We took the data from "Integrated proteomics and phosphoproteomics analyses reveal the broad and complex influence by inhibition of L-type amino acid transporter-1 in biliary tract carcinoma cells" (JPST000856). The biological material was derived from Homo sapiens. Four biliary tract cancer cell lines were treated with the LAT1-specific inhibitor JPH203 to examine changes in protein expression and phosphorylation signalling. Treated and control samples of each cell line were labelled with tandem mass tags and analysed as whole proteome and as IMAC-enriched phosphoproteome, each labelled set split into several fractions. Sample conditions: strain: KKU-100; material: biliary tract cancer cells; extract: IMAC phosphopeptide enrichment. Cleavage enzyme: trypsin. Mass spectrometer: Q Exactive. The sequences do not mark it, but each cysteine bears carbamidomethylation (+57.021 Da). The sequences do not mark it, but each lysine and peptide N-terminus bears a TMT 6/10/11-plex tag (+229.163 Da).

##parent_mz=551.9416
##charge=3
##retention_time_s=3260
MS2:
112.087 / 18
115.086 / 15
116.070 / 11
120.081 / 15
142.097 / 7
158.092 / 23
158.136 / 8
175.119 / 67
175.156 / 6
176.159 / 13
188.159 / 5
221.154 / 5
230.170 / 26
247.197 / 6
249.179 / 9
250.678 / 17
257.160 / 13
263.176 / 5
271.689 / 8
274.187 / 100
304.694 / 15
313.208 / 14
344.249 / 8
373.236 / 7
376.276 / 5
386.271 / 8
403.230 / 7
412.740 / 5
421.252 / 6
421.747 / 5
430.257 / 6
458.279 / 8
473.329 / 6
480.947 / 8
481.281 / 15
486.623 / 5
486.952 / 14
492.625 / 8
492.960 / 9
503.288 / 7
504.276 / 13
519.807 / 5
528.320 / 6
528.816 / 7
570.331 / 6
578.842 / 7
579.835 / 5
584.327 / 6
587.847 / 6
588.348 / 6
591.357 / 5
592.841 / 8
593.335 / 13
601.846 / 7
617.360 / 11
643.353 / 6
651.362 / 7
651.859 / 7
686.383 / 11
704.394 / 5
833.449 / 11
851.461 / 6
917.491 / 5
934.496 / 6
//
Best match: RRT[Phospho]FS[Phospho]LTEVR
Assignment confidence: probable
Also possible: RRT[Phospho]FSLT[Phospho]EVR [unlikely]
Monoisotopic mass: 1652.8004 Da | Precursor mass error: +1.6 ppm | Backbone bonds with an ion: 7 of 9 | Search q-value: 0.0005 | Source protein: Chromosome-associated kinesin KIF4A (KIF4A, O95239) | Position in protein: 797-806 | Taxon: Homo sapiens | Neutral mass: 1652.803 Da | Order not shown by the fragments: T3-S5
Annotation for the first candidate: imm R-NH3 112.087 | imm F 120.081 | y1-NH3 158.092 | y1 175.119 | whole tag 230.170 | y2-NH3 257.160 | b2-NH3 2+ 263.176 | b2 2+ 271.689 | y2 274.187 | b3-H3PO4 2+ 313.208 | b1 386.271 | y3 403.230 | y4 504.276 | y5 617.360 | y6-H3PO4 686.383 | y7-H3PO4 833.449